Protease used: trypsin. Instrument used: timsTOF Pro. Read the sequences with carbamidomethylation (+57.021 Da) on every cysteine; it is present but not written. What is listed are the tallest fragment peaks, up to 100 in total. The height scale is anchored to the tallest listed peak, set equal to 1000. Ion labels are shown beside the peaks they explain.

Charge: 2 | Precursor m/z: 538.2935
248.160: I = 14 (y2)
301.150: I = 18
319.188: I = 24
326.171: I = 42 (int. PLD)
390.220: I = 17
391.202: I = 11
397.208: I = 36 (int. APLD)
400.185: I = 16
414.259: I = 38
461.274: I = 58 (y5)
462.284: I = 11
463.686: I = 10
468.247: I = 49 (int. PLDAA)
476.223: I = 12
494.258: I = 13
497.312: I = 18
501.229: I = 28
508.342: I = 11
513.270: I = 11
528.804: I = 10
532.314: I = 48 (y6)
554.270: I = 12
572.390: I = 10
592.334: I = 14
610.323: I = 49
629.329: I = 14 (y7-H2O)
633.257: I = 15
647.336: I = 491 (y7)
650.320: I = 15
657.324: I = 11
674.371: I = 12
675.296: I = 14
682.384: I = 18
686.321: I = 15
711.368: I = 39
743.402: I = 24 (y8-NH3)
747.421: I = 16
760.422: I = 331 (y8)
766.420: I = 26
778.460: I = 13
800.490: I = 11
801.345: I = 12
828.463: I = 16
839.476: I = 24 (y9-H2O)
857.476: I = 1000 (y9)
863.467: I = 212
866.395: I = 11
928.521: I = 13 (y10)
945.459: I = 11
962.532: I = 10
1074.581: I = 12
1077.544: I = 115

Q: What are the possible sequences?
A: FAPLDAAAATK [0.99]

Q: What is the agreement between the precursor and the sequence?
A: The m/z calculates to 538.2928, so the error is +1.4 ppm.

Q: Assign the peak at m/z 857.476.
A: The identity of the m/z 857.476 peak is y9: the last 9 residues (PLDAAAATK), charge 1+.

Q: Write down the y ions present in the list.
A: y2, y5, y6, y7, y8, y9 and y10.

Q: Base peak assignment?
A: The ion observed at m/z 857.476 is y9. It represents the last 9 residues (PLDAAAATK), charge 1+.